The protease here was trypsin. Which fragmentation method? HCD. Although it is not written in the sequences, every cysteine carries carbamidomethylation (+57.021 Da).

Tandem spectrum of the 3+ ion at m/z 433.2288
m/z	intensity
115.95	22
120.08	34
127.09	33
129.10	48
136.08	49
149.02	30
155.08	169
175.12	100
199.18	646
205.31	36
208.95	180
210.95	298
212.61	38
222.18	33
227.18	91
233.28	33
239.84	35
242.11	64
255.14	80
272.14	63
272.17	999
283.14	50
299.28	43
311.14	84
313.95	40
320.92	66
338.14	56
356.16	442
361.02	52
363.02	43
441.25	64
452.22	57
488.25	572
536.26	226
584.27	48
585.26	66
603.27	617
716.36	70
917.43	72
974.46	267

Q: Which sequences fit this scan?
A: LIPGSNLDSEPR
Chance of being right: 99%

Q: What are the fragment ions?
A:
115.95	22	n/a
120.08	34	n/a
127.09	33	int. PG-CO
129.10	48	n/a
136.08	49	n/a
149.02	30	n/a
155.08	169	int. PG
175.12	100	y1+
199.18	646	a2+
205.31	36	n/a
208.95	180	n/a
210.95	298	n/a
212.61	38	n/a
222.18	33	n/a
227.18	91	b2+
233.28	33	n/a
239.84	35	n/a
242.11	64	int. PGS
255.14	80	y2-NH3+
272.14	63	n/a
272.17	999	y2+
283.14	50	n/a
299.28	43	n/a
311.14	84	n/a
313.95	40	n/a
320.92	66	n/a
338.14	56	n/a
356.16	442	int. PGSN
361.02	52	n/a
363.02	43	n/a
441.25	64	n/a
452.22	57	n/a
488.25	572	y4+
536.26	226	y10++
584.27	48	int. PGSNLD
585.26	66	y5-H2O+
603.27	617	y5+
716.36	70	y6+
917.43	72	y8+
974.46	267	y9+